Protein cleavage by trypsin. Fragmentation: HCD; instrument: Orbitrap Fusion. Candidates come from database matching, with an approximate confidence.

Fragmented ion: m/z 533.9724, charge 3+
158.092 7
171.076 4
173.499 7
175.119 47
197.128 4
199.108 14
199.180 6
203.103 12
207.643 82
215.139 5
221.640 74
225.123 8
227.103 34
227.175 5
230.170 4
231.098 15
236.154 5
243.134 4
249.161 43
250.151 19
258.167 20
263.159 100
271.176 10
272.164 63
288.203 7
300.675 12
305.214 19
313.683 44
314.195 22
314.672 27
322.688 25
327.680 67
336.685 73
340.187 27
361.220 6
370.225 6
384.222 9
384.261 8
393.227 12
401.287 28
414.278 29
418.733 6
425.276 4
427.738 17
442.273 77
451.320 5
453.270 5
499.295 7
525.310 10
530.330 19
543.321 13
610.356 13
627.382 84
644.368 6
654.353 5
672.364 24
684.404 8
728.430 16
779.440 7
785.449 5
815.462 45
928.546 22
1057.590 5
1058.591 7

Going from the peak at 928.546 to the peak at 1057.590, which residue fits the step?
A residue mass of 129.043, that of glutamate (E), matches the observed gap of 129.044.

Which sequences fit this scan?
[+304.2071]-HTELSTPELLR [firm, 99%]

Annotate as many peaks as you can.
158.092: y1-NH3
175.119: y1
199.108: internal TP
199.180: internal LL-CO
203.103: internal TE-CO
215.139: internal EL-CO
221.640: b1++
225.123: internal EL-H2O
227.103: internal PE
227.175: internal LL
231.098: internal TE
243.134: internal EL
263.159: b2-H2O++
271.176: y2-NH3
272.164: b2++
288.203: y2
305.214: intact tag
314.195: y5++
327.680: b3-H2O++
336.685: b3++
340.187: internal PEL
384.222: b4-H2O++
384.261: y3-NH3
393.227: b4++
401.287: y3
414.278: a1
427.738: b5-H2O++
442.273: b1
453.270: internal PELL
525.310: b2-H2O
530.330: y4
543.321: b2
610.356: y5-NH3
627.382: y5
644.368: a3
654.353: b3-H2O
672.364: b3
728.430: y6
785.449: b4
815.462: y7
928.546: y8
1057.590: y9
1058.591: y9 M+1

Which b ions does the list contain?
b1, b2, b3 and b4.

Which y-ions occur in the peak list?
y1, y2, y3, y4, y5, y6, y7, y8 and y9.